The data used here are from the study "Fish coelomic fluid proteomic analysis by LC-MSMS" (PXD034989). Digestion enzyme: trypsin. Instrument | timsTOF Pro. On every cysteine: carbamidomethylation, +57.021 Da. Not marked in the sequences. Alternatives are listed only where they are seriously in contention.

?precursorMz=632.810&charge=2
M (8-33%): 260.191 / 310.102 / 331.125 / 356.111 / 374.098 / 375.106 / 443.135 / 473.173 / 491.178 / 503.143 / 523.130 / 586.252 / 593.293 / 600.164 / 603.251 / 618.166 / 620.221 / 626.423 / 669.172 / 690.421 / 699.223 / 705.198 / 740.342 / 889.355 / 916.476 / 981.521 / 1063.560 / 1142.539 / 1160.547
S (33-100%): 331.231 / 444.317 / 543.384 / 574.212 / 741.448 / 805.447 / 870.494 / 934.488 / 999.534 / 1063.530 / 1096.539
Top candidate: NSEEDM(+15.99)VLALK [99%]
PTMs: oxidation on M6
Molecular formula: C52H89N13O21S
Calculated monoisotopic mass: 1263.6017 Da
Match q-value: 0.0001
Assignments: 331.231: y3; 444.317: y4; 543.384: y5; 690.421: y6; 805.447: y7; 934.488: y8; 1063.530: y9; 331.125: b3; 626.423: y6-64; 741.448: y7-64; 870.494: y8-64; 916.476: y8-18; 999.534: y9-64; 443.135: b4-17; 705.198: b6-17; 491.178: internal EDM(+15.99)V